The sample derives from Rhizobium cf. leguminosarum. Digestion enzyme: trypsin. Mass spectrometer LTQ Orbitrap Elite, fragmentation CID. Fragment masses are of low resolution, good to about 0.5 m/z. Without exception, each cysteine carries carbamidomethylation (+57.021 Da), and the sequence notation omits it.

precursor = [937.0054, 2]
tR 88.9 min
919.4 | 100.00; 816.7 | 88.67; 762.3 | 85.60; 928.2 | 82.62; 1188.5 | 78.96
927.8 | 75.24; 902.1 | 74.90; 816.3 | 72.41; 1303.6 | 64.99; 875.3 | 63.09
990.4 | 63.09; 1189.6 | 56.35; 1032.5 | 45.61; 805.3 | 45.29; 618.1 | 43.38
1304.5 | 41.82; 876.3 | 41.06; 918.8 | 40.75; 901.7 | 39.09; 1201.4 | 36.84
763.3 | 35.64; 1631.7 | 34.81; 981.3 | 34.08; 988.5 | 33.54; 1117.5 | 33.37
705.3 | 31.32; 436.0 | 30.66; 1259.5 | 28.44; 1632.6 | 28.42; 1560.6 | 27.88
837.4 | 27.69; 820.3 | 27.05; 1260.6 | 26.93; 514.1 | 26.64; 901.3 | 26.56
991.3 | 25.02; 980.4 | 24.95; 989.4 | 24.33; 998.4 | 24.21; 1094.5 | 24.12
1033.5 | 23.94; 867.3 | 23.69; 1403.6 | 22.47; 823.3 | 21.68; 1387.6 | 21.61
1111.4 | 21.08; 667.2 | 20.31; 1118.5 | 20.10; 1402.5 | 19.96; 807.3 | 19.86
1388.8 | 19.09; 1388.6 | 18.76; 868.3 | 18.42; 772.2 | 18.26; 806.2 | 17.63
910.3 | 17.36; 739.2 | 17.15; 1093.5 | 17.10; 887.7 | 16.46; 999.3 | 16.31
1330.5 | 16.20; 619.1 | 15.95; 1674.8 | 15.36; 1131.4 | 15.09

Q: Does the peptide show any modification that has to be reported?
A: None to report.

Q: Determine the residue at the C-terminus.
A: Lysine, symbol K.

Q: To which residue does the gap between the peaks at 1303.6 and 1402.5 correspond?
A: The gap is 98.9, which matches valine (V), residue mass 99.1.

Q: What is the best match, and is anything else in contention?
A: QALGTVDAEIIGSGPGFLK - 0.99

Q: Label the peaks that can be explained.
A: y6 = 618.1; y6 isotope = 619.1; b7-18 = 667.2; y7 = 705.3; b8-17 = 739.2; y8 = 762.3; y8 isotope = 763.3; y17^2+ = 837.4; b9-18 = 867.3; y9 = 875.3; y9 isotope = 876.3; precursor-18^2+ = 928.2; b10-18 = 980.4; b10-17 = 981.3; y10 = 988.5; y10 isotope = 989.4; b10 = 998.4; b10 isotope = 999.3; b11-18 = 1093.5; b11-17 = 1094.5; b11 = 1111.4; y11 = 1117.5; y11 isotope = 1118.5; y12 = 1188.5; y12 isotope = 1189.6; y13 = 1303.6; y13 isotope = 1304.5; y14 = 1402.5; y16 = 1560.6

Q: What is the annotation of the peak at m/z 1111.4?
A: What appears at m/z 1111.4 is b11, namely the first 11 residues (QALGTVDAEII), charge 1+.

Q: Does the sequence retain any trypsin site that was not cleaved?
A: It has none.

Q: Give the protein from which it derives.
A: ADP/GDP-polyphosphate phosphotransferase (A4U53_37765, A0A179C0F6, Rhizobium leguminosarum), residues 275 to 293; it is shared, with other genes numbering 2.

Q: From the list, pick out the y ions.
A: y6, y7, y8, y9, y10, y11, y12, y13, y14, y16 and y17.